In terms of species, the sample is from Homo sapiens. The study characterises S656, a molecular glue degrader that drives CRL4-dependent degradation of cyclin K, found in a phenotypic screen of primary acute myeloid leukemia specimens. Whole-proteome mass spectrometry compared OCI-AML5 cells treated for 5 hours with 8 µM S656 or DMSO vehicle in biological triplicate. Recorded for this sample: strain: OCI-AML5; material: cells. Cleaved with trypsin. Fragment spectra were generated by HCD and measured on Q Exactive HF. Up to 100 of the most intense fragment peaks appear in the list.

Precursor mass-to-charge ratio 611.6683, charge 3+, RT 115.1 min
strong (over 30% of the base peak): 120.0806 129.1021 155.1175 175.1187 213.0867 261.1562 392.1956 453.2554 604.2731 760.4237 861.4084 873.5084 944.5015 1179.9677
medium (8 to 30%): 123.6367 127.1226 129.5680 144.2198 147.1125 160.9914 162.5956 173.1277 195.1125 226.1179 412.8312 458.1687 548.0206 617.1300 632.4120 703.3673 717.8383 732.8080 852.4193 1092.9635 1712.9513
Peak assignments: y1 = 147.1125; y2 = 261.1562; y3 = 392.1956; y5 = 604.2731; y8 = 861.4084; b1 = 155.1175; b6 = 760.4237; b7 = 873.5084; y1-H2O = 129.1021; a1 = 127.1226; int PDMN = 458.1687
ID: (+26)-KLYESLLVGSLPDMNK
Confidence: favoured, 80%
Runners-up: none
Neutral mass: 1831.983 Da